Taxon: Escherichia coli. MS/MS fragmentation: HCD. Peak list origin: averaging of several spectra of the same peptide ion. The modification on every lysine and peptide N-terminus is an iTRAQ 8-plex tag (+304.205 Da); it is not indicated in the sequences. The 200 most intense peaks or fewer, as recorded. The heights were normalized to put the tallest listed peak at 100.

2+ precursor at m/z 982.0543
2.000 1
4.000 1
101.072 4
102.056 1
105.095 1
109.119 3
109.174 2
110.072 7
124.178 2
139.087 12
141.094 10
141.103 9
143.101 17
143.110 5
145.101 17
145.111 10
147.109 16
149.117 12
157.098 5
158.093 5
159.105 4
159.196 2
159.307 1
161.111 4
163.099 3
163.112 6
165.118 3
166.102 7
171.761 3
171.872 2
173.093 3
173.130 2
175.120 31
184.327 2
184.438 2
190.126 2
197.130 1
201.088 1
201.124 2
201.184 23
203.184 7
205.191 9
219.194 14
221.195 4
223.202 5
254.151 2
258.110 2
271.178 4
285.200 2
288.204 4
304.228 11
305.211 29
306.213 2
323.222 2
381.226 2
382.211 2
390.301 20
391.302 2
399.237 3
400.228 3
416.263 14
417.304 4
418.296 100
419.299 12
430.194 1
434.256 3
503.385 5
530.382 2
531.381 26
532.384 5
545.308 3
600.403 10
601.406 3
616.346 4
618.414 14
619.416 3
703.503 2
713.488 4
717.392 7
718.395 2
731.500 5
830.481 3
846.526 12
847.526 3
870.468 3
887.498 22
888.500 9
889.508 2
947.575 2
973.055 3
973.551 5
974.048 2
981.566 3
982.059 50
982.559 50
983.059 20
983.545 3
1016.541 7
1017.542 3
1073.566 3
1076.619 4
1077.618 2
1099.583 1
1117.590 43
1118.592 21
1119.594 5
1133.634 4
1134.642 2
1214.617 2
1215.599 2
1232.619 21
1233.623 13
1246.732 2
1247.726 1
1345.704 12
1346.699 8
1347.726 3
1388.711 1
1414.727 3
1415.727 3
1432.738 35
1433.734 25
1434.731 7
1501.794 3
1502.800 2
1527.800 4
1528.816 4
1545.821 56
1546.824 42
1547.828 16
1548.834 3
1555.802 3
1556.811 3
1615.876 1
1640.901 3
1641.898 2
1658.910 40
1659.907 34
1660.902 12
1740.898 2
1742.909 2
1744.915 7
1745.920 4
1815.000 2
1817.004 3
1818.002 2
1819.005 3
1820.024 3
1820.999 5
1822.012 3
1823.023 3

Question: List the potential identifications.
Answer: ILSIDTEGLTAEQIR
Confidence: high, 99%

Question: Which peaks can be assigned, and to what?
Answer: 101.07 is imm. Q | 102.06 is imm. E | 145.10 is int TA-CO | 158.09 is y1-NH3 | 173.09 is int TA | 173.13 is int LS-CO | 175.12 is y1 | 201.09 is int AE | 201.12 is int LS | 258.11 is int EQ | 271.18 is y2-NH3 | 288.20 is y2 | 305.21 is tag ion | 306.21 is tag ion isotope | 390.30 is a1 | 391.30 is a1 isotope | 399.24 is y3-NH3 | 416.26 is y3 | 418.30 is b1 | 419.30 is b1 isotope | 430.19 is int TAEQ | 503.39 is a2 | 531.38 is b2 | 532.38 is b2 isotope | 545.31 is y4 | 600.40 is b3-H2O | 601.41 is b3-H2O isotope | 616.35 is y5 | 618.41 is b3 | 619.42 is b3 isotope | 703.50 is a4 | 713.49 is b4-H2O | 717.39 is y6 | 718.40 is y6 isotope | 731.50 is b4 | 830.48 is y7 | 846.53 is b5 | 847.53 is b5 isotope | 870.47 is y8-NH3 | 887.50 is y8 | 888.50 is y8 isotope | 889.51 is y8 2nd isotope | 947.58 is b6 | 973.06 is prec-H2O++ | 973.55 is prec-NH3++ | 974.05 is prec-NH3++ isotope | 982.06 is prec++ | 982.56 is prec++ isotope | 983.06 is prec++ 2nd isotope | 983.55 is prec++ 3rd isotope | 1016.54 is y9 | 1017.54 is y9 isotope | 1076.62 is b7 | 1077.62 is b7 isotope | 1099.58 is y10-H2O | 1117.59 is y10 | 1118.59 is y10 isotope | 1119.59 is y10 2nd isotope | 1133.63 is b8 | 1134.64 is b8 isotope | 1214.62 is y11-H2O | 1215.60 is y11-NH3 | 1232.62 is y11 | 1233.62 is y11 isotope | 1246.73 is b9 | 1247.73 is b9 isotope | 1345.70 is y12 | 1346.70 is y12 isotope | 1414.73 is y13-H2O | 1415.73 is y13-H2O isotope | 1432.74 is y13 | 1433.73 is y13 isotope | 1434.73 is y13 2nd isotope | 1527.80 is y14-H2O | 1528.82 is y14-H2O isotope | 1545.82 is y14 | 1546.82 is y14 isotope | 1547.83 is y14 2nd isotope | 1548.83 is y14 3rd isotope